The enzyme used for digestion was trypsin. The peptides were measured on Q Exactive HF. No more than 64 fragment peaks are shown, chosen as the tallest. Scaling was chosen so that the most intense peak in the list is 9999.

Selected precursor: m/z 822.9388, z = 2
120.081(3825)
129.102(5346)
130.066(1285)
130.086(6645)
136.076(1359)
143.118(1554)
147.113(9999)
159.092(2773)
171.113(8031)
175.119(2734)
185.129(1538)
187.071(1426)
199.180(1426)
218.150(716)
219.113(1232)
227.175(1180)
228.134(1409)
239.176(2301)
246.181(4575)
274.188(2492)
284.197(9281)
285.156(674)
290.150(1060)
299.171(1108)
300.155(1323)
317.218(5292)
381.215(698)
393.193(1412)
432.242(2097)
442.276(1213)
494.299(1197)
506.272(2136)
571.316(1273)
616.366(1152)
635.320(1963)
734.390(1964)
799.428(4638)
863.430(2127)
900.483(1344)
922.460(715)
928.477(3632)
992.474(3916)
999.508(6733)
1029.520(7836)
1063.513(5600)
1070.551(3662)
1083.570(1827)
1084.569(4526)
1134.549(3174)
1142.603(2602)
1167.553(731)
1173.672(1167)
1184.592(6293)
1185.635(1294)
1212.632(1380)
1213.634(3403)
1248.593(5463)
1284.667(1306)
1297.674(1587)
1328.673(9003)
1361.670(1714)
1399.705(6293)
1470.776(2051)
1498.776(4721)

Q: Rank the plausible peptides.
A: DAERLTLTELADAVK
P(correct): 90%

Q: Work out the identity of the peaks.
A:
147.113: y1
246.181: y2
317.218: y3
432.242: y4
616.366: y6
1173.672: y11
187.071: b2
799.428: b7
900.483: b8
1029.520: b9
1142.603: b10
1213.634: b11
1328.673: b12
1399.705: b13
1498.776: b14
129.102: y1-H2O
130.086: y1-NH3
1470.776: a14
300.155: internal LAD
Apparently also in the isolation window: VALLNAAEEVELAM[+15.9949]R/2 at m/z 822.94, with b2 171.113, y1 175.119, b3 284.197, y3 393.193, y4 506.272, y5 635.320, y6 734.390, y7 863.430, y8 992.474, y9 1063.513, y10 1134.549, y11 1248.593, y12 1361.670